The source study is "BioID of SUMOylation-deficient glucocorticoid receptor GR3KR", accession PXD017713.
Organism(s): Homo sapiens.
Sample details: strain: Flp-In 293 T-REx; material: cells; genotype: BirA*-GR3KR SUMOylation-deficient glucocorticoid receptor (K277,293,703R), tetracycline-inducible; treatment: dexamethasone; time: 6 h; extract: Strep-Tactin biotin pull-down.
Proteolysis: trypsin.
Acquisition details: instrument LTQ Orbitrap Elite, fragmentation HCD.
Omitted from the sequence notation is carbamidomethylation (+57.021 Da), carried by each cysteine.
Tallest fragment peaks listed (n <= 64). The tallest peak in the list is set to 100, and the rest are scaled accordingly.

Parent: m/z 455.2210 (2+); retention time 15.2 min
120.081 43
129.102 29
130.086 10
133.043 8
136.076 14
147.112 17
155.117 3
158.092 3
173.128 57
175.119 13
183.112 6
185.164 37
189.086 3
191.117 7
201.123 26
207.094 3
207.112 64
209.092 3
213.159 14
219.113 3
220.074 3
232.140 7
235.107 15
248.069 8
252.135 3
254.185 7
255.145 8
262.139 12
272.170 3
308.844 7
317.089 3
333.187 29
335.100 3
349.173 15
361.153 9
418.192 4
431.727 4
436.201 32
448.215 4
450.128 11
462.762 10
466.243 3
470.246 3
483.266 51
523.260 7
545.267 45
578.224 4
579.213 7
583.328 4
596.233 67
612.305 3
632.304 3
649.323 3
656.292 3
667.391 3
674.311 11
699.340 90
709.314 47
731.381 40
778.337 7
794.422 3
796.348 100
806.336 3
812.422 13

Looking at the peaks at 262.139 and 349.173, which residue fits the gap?
A difference of 87.034 is observed; it matches serine (S), residue mass 87.032.

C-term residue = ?
Lysine, written K.

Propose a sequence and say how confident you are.
ISICSSDK
Assignment confidence: 99%

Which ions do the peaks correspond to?
| m/z | ion |
|---|---|
| 147.112 | y1+ |
| 262.139 | y2+ |
| 349.173 | y3+ |
| 436.201 | y4+ |
| 596.233 | y5+ |
| 709.314 | y6+ |
| 796.348 | y7+ |
| 201.123 | b2+ |
| 129.102 | y1-H2O+ |
| 130.086 | y1-NH3+ |
| 418.192 | y4-H2O+ |
| 578.224 | y5-H2O+ |
| 778.337 | y7-H2O+ |
| 183.112 | b2-H2O+ |
| 173.128 | a2+ |
| 317.089 | internal CSS-H2O |
| 335.100 | internal CSS |
| 361.153 | internal SIC |
| 450.128 | internal CSSD |
| 133.043 | C(cam) immonium |

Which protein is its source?
Histone deacetylase 1 (HDAC1, Q13547), residues 405 to 412.

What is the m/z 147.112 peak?
The peak at m/z 147.112 comes from y1+, that is, the last residue (K), charge 1+.

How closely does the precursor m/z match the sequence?
Expected m/z 455.2209; deviation +0.1 ppm.

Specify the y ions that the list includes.
y1, y2, y3, y4, y5, y6 and y7.